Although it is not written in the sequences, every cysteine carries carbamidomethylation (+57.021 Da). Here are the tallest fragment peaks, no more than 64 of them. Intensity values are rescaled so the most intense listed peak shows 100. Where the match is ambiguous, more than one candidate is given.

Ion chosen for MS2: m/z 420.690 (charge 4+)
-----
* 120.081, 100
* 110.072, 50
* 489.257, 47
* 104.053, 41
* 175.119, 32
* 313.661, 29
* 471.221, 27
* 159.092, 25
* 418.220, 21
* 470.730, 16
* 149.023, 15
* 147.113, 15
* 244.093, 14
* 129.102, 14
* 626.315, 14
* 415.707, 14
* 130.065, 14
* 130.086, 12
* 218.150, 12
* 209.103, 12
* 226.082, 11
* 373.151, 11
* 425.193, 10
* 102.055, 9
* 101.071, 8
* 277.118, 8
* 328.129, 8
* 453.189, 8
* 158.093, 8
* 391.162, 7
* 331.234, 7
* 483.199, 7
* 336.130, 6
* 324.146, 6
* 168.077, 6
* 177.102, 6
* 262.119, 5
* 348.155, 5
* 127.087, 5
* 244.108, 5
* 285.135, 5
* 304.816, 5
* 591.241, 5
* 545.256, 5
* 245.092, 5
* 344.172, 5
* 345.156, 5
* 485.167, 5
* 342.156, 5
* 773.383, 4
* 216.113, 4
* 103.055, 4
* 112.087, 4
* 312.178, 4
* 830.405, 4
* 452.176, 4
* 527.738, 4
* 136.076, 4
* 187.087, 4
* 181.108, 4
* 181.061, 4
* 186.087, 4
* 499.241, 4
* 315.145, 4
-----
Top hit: ENFEAMQGFHAGWR
P(correct): 0.99
Modifications: none
Molecular formula: C75H102N22O21S
Calculated mass: 1678.7311 Da
Backbone bonds with an ion: 9 of 13
Protein match: Lactaldehyde dehydrogenase (aldA, P25553)
Measured neutral mass: 1678.731 Da
Stretches of unproven order: E1-N2, E4-A5, M6-Q7, G12-W13
Peaks accounted for:
120.081 immonium F
110.072 immonium H
489.257 y4
104.053 immonium M
175.119 y1
313.661 y5(2+)
471.221 y8-17(2+)
159.092 immonium W
418.220 y3
244.093 b2
626.315 y5
415.707 y7(2+)
209.103 int(HA)
226.082 b2-18
373.151 b3-18
102.055 a1
101.071 immonium Q
277.118 int(FE)
158.093 y1-17
391.162 b3
262.119 int(NF)
348.155 int(FEA)
244.108 int(GW)
285.135 int(FH)
591.241 b5
545.256 y9(2+)
344.172 y2-17
342.156 int(GFH)
773.383 y6
216.113 int(GW-28)
112.087 immonium R-17
830.405 y7
181.108 int(HA-28)
186.087 int(QG)
315.145 int(AGW)

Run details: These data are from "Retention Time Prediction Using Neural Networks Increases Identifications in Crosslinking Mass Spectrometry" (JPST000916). Sample origin: Escherichia coli. The sample: strain: K-12 BW25113; material: cell lysate (soluble high molecular weight proteome); treatment: crosslinked with disuccinimidyl suberate; extract: SEC fractions pooled, SCX and hSAX fractionation; fraction: SCX 18, hSAX 10. Proteolysis was carried out with trypsin. Acquired on Q Exactive.